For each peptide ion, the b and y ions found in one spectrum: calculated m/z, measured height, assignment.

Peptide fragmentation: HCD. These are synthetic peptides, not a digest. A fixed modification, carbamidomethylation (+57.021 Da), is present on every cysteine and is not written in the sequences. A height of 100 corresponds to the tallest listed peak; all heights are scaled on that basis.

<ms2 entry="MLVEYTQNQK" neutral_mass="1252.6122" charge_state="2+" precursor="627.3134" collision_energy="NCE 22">
<mz_values>147.113 245.132 275.171 344.200 389.214 391.196 455.717 473.243 505.251 517.273 561.793 618.321 636.306 737.354 781.384 865.412 910.427 979.455 1009.495 1107.514 1122.579</mz_values>
<intensity_values>4 100 3 32 11 2 1 18 33 10 7 40 7 3 48 2 68 1 69 1 6</intensity_values>
<assignment>"y1" "b2" "y2" "b3" "y3" "y6 2+" "y7 2+" "b4" "y8 2+" "y4" "y9 2+" "y5" "b5" "b6" "y6" "b7" "y7" "b8" "y8" "b9" "y9"</assignment>
</ms2>

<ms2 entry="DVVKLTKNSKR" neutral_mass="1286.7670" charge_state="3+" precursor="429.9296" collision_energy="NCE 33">
<mz_values>175.119 215.103 390.246 423.761 487.809 504.289 632.384 733.432 846.516</mz_values>
<intensity_values>100 52 36 29 85 68 26 62 63</intensity_values>
<assignment>"y1" "b2" "y3" "y7 2+" "y8 2+" "y4" "y5" "y6" "y7"</assignment>
</ms2>

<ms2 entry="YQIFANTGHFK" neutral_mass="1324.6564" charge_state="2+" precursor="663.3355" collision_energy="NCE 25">
<mz_values>147.113 292.129 294.181 387.698 405.213 431.240 461.233 488.262 516.749 517.775 552.282 581.804 589.309 623.319 703.352 737.362 774.389 838.409 921.458 1032.490 1034.542 1162.600 1179.558</mz_values>
<intensity_values>2 100 5 1 21 2 1 4 1 9 2 6 4 2 11 1 22 1 56 2 62 1 1</intensity_values>
<assignment>"y1" "b2" "y2" "y7 2+" "b3" "y3" "y8 2+" "y4" "b9 2+" "y9 2+" "b4" "y10 2+" "y5" "b5" "y6" "b6" "y7" "b7" "y8" "b9" "y9" "y10" "b10"</assignment>
</ms2>

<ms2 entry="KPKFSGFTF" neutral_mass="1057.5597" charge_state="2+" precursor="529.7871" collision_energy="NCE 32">
<mz_values>166.086 226.155 267.134 354.250 396.724 447.248 465.740 501.318 588.350 645.372 705.324 792.440 833.419 893.488 930.472</mz_values>
<intensity_values>100 20 72 4 7 16 2 5 5 14 4 87 6 48 32</intensity_values>
<assignment>"y1" "b2" "y2" "b3" "b7 2+" "b8 2+" "y8 2+" "b4" "b5" "b6" "y6" "b7" "y7" "b8" "y8"</assignment>
</ms2>

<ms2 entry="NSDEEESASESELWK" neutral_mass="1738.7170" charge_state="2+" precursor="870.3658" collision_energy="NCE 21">
<mz_values>147.113 202.082 333.192 446.152 575.194 662.351 704.237 791.393 813.344 862.306 878.425 949.463 1036.495 1165.537 1294.580 1423.622</mz_values>
<intensity_values>28 36 42 28 38 25 43 35 24 38 96 52 93 100 69 49</intensity_values>
<assignment>"y1" "b2" "y2" "b4" "b5" "y5" "b6" "y6" "y14 2+" "b8" "y7" "y8" "y9" "y10" "y11" "y12"</assignment>
</ms2>

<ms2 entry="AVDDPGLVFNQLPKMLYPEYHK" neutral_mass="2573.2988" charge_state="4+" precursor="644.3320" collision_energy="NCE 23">
<mz_values>147.113 171.113 286.140 337.169 401.167 498.219 554.289 555.241 603.312 636.334 653.337 668.325 673.330 693.036 709.879 725.387 763.729 767.393 773.908 802.072 813.421 830.929 836.394 869.963 904.464 953.998 1010.540 1039.051 1087.577 1305.666</mz_values>
<intensity_values>1 20 4 4 9 6 2 2 4 6 8 8 12 3 3 100 14 5 4 40 2 13 5 3 25 21 1 3 5 1</intensity_values>
<assignment>"y1" "b2" "b3" "y5 2+" "b4" "b5" "y13 3+" "b6" "y14 3+" "y15 3+" "y10 2+" "b7" "y5" "y17 3+" "y11 2+" "y18 3+" "y19 3+" "b8" "y12 2+" "y20 3+" "b15 2+" "y13 2+" "y6" "b16 2+" "y14 2+" "y15 2+" "y16 2+" "y17 2+" "y18 2+" "y10"</assignment>
</ms2>

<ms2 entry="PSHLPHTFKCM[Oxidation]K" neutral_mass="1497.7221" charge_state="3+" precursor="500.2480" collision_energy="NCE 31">
<mz_values>147.113 185.092 266.648 294.148 322.151 335.177 365.175 385.701 415.699 435.235 454.179 484.228 523.283 532.288 532.754 582.274 589.296 603.298 657.826 669.347 676.816 701.342 729.342 830.390 917.463 967.449 1064.502 1177.586</mz_values>
<intensity_values>19 39 3 12 31 41 6 22 34 38 25 34 3 9 70 28 41 2 52 69 6 100 31 39 2 9 73 4</intensity_values>
<assignment>"y1" "b2" "b5 2+" "y2" "b3" "b6 2+" "y5 2+" "b7 2+" "y6 2+" "b4" "y3" "y7 2+" "b9 2+" "b5" "y8 2+" "y4" "y9 2+" "b10 2+" "y10 2+" "b6" "b11 2+" "y11 2+" "y5" "y6" "b8" "y7" "y8" "y9"</assignment>
</ms2>

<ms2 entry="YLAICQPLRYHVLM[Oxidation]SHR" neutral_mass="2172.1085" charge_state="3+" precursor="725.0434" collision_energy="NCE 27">
<mz_values>175.119 277.155 348.192 461.276 546.245 607.814 659.329 708.366 712.883 757.900 758.398 776.912 856.927 913.469 948.988 1005.530 1058.520</mz_values>
<intensity_values>10 36 27 4 3 6 8 4 21 4 6 10 62 33 100 11 2</intensity_values>
<assignment>"y1" "b2" "b3" "b4" "y4" "y9 2+" "y5" "b11 2+" "y11 2+" "b12 2+" "y6" "y12 2+" "y13 2+" "y14 2+" "y15 2+" "y16 2+" "y8"</assignment>
</ms2>

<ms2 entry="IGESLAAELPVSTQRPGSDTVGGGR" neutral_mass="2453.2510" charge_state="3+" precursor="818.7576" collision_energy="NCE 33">
<mz_values>171.113 175.119 232.140 289.162 300.155 346.183 387.187 445.252 500.271 529.771 546.299 571.309 593.800 642.346 644.324 687.840 737.374 771.388 785.900 842.442 902.433 906.964 942.482 978.001 1034.543 1058.534 1078.059 1142.580 1171.091</mz_values>
<intensity_values>14 6 1 1 13 3 13 2 3 1 29 4 1 2 3 5 3 4 100 48 14 45 77 93 20 3 16 3 11</intensity_values>
<assignment>"b2" "y1" "y2" "y3" "b3" "y4" "b4" "y5" "b5" "y11 2+" "y6" "b6" "y12 2+" "b7" "y13 2+" "y14 2+" "y15 2+" "b8" "y16 2+" "y17 2+" "y10" "y18 2+" "y19 2+" "y20 2+" "y21 2+" "y11" "y22 2+" "y23 2+" "y24 2+"</assignment>
</ms2>

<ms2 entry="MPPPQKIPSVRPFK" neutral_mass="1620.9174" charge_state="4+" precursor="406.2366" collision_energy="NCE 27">
<mz_values>147.113 229.101 274.171 277.501 294.181 315.196 323.705 326.153 357.894 367.221 391.234 396.725 415.748 423.206 432.931 465.282 472.290 497.633 536.337 547.335 600.367 646.404 648.893 679.360 697.419 733.436 830.488 943.572 1071.667</mz_values>
<intensity_values>5 3 1 4 1 1 1 2 1 1 3 1 90 1 20 100 6 73 5 4 2 5 23 2 21 11 52 2 2</intensity_values>
<assignment>"y1" "b2" "y4 2+" "y7 3+" "y2" "y8 3+" "y5 2+" "b3" "y9 3+" "y6 2+" "y3" "b7 2+" "y7 2+" "b4" "y11 3+" "y12 3+" "y8 2+" "y13 3+" "y9 2+" "y4" "y10 2+" "y5" "y11 2+" "b6" "y12 2+" "y6" "y7" "y8" "y9"</assignment>
</ms2>

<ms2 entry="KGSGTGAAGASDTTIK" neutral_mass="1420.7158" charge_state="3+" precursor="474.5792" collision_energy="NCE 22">
<mz_values>147.113 260.197 280.145 315.664 330.177 332.679 344.175 368.198 379.693 396.709 423.209 432.227 462.292 488.246 559.283 575.291 577.319 630.321 664.351 687.342 735.388 758.379 792.410 863.447</mz_values>
<intensity_values>11 3 17 25 3 13 30 14 14 12 11 24 10 19 99 5 21 39 100 50 29 12 65 11</intensity_values>
<assignment>"y1" "y2" "b7 2+" "b8 2+" "b4" "y6 2+" "b9 2+" "y7 2+" "b10 2+" "y8 2+" "b11 2+" "y9 2+" "y4" "b6" "b7" "y13 2+" "y5" "b8" "y6" "b9" "y7" "b10" "y8" "y9"</assignment>
</ms2>

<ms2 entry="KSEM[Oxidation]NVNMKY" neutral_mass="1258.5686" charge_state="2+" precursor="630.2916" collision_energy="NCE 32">
<mz_values>182.081 216.134 310.176 345.177 353.165 410.187 441.217 492.212 522.728 539.755 555.260 606.255 654.328 705.324 768.371 819.367 915.406 950.407 1044.449 1131.481</mz_values>
<intensity_values>66 10 78 8 6 7 14 7 4 7 28 27 7 51 7 100 16 94 11 34</intensity_values>
<assignment>"y1" "b2" "y2" "b3" "b6 2+" "b7 2+" "y3" "b4" "y8 2+" "b9 2+" "y4" "b5" "y5" "b6" "y6" "b7" "y7" "b8" "y8" "y9"</assignment>
</ms2>